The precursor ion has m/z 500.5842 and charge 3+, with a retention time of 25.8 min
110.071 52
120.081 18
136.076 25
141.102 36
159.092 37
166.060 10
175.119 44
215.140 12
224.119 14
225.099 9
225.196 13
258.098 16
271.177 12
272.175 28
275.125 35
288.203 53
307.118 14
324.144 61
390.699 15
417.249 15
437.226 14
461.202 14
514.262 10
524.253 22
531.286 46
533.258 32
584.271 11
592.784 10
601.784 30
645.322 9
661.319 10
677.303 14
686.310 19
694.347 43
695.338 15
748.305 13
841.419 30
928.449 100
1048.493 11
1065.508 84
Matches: unknown
Neutral mass: 1498.731 Da

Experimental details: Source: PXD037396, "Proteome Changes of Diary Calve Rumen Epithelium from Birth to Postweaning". Sample from Bos taurus. Recorded for this sample: strain: Holstein; material: rumen epithelium. Protein digestion was performed with trypsin. MS/MS on Q Exactive HF, fragmentation by HCD.